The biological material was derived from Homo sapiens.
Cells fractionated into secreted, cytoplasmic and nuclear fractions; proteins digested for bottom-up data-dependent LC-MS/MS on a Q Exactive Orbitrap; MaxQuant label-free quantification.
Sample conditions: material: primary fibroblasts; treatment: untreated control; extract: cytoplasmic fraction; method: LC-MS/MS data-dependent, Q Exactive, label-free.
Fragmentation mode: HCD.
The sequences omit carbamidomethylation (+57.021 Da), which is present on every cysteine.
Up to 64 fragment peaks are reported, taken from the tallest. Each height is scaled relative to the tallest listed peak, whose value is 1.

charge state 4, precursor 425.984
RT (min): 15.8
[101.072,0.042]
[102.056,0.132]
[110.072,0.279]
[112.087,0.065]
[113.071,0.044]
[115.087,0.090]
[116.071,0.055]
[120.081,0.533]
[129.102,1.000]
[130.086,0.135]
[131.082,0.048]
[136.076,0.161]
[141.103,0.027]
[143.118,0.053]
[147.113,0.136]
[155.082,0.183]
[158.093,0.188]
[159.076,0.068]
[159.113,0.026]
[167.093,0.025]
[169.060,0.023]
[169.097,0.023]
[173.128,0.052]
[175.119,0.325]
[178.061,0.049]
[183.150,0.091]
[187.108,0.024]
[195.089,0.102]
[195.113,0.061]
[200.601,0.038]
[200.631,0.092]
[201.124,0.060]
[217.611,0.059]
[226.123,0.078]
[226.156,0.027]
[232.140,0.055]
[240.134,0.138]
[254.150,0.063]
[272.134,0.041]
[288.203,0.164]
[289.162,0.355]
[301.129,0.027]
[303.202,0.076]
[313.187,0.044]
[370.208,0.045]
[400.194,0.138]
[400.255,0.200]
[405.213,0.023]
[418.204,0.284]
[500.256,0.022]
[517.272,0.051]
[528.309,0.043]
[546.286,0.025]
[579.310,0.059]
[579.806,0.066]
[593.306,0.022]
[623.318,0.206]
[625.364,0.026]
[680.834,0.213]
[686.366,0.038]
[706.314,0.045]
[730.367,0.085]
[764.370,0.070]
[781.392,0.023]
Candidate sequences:
1) IKVDSGYRVHEELR (99%)
Modifications: none; Theoretical neutral mass: 1699.9006 Da; Explained intensity: 27%; Source protein: Neutral alpha-glucosidase AB (GANAB, Q14697); Location: 471-484; Taxon: Homo sapiens; Measured neutral mass: 1699.907 Da
Fragment matches:
102.056  E immonium
110.072  H immonium
112.087  R-NH3 immonium
136.076  Y immonium
158.093  y1-NH3
175.119  y1
288.203  y2
546.286  y4
579.806  y9 2+
623.318  y10 2+
680.834  y11 2+
730.367  y12 2+